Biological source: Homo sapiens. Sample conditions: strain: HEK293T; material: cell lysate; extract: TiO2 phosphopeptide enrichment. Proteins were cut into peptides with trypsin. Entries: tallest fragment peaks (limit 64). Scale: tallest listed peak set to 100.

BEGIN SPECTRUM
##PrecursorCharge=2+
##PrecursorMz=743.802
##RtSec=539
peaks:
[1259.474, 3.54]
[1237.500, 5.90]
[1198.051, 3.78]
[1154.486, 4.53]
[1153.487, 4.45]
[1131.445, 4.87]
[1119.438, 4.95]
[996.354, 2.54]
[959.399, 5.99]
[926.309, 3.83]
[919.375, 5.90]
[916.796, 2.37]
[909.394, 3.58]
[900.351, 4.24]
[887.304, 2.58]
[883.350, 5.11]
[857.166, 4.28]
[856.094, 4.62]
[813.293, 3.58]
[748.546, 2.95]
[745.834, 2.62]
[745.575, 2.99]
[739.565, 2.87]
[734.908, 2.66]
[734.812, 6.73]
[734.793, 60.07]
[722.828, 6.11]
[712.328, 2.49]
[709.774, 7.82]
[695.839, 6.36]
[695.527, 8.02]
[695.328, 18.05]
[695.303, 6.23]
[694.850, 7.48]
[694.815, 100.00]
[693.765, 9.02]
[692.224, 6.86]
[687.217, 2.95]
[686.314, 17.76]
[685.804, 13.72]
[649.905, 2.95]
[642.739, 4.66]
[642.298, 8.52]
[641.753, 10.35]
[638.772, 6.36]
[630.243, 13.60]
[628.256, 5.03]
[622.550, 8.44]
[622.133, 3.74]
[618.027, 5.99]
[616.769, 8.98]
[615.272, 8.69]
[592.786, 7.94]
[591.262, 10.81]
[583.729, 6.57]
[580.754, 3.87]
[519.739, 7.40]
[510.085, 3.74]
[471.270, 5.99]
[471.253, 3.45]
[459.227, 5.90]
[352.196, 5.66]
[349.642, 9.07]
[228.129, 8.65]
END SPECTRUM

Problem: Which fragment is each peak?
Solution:
mz,ion
471.253,b4
580.754,y10-H3PO4++
591.262,y5
592.786,b10-H3PO4++
641.753,b10++
694.815,prec-H3PO4++
712.328,b6-NH3
734.793,prec-H2O++
887.304,y7
1153.487,b9
1154.486,b9 isotope

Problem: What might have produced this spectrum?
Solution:
1. EVKNEES[Phospho]EKEDA (prob. 0.99)

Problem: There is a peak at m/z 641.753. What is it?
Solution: The ion b10++ gives the peak at m/z 641.753; it corresponds to the first 10 residues (EVKNEESEKE), charge 2+.

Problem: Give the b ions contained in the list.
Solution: b4, b9 and b10.